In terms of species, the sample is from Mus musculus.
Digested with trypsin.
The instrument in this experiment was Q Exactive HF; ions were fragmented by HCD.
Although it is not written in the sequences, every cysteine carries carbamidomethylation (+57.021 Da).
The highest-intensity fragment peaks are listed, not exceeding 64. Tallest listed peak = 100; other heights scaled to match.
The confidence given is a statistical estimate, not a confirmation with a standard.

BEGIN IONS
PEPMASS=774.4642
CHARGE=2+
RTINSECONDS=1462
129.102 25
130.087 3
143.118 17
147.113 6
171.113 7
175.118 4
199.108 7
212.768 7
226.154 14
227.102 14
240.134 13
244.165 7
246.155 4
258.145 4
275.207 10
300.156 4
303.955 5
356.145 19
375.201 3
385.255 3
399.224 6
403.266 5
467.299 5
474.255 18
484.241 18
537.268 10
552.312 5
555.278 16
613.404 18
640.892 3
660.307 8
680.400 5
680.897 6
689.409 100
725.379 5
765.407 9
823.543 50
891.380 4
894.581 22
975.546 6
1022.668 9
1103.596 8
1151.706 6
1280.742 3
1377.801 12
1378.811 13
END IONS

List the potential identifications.
AVPEEKAPLPIQKK
Estimated confidence: confident
Also possible: none found

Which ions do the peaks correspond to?
689.409: y_12++ | 823.543: y_7 | 129.102: y_1-H2O | 894.581: y_8 | 356.145: internal PEE | 484.241: internal PEEK | 613.404: y_5 | 143.118: a_2 | 555.278: internal PEEKA | 227.102: internal PE | 1378.811: y_12 isotope | 240.134: internal EK-H2O | 1377.801: y_12 | 275.207: y_2 | 1022.668: y_9 | 199.108: internal PE-CO | 171.113: b_2 | 147.113: y_1 | 680.897: y_12-NH3++ | 1151.706: y_10 | 403.266: y_3 | 725.379: b_7 | 680.400: y_12-H2O++ | 467.299: internal PIQK | 258.145: internal EK | 640.892: y_11++ | 1280.742: y_11 | 130.087: y_1-NH3 | 385.255: y_3-H2O

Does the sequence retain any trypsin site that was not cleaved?
2 left uncut: after K6 and K13.

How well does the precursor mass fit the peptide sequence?
m/z calculated: 774.4614. Resulting error: +3.6 ppm.